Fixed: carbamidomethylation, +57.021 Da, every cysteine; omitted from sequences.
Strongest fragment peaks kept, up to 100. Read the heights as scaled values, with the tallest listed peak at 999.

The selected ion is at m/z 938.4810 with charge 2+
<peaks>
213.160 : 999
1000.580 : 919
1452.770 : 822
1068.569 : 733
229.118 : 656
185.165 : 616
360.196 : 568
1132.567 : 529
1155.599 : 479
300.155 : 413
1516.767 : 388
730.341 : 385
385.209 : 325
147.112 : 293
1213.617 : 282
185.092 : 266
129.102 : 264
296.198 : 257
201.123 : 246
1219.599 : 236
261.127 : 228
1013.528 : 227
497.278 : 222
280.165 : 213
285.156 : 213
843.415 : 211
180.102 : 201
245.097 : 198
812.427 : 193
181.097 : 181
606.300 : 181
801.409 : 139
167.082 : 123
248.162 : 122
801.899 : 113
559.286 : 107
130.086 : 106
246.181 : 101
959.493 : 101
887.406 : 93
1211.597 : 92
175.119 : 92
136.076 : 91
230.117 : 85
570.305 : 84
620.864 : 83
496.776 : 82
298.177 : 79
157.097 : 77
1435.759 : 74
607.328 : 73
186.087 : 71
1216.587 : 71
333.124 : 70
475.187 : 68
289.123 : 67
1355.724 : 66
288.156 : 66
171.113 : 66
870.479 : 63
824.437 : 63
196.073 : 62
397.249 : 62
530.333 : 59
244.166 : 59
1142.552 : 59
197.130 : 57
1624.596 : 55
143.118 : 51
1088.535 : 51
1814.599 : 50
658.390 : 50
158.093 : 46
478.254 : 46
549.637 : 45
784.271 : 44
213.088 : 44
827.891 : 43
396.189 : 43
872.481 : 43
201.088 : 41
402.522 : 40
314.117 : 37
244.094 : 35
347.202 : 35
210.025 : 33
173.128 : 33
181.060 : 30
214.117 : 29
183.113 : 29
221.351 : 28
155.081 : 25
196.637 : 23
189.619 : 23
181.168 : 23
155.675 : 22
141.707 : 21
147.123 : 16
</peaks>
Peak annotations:
147.112 y1 +K
246.181 y2 +V
530.333 y5 +GNI
658.390 y6 +Q
1132.567 y10
1219.599 y11 +S
1516.767 y14 +PSL
213.160 b2 +VL
360.196 b3 +M[+15.9949]
129.102 y1-H2O
130.086 y1-NH3
1068.569 y10-CH4SO
1155.599 y11-CH4SO
1355.724 y13-CH4SO
1452.770 y14-CH4SO
296.198 b3-CH4SO
185.165 a2
280.165 PSL-H2O internal
285.156 GNI internal
288.156 SLS internal
298.177 PSL internal
385.209 PSLS internal
475.187 PTM[+15.9949]E internal
Shortlist:
1. VLM[+15.9949]PSLSPTM[+15.9949]EQGNIVK (prob. 99%)
Elemental formula: C80H138N20O27S2
Monoisotopic mass: 1874.9482 Da
Mass error: -0.4 ppm
Protein match: Pyruvate dehydrogenase protein X component, mitochondrial (Pdhx, Q8BKZ9)
Residues: 59-75
Precursor neutral mass: 1874.947 Da

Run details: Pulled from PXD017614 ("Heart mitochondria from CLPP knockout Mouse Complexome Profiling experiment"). Sample: Mus musculus. Sample details: material: heart mitochondria; extract: digitonin, BN-PAGE gel slices. Digest: trypsin. Mass spectrometer used: Q Exactive. Multiply charged fragments may be listed at their singly charged m/z, since the data were charge-deconvoluted.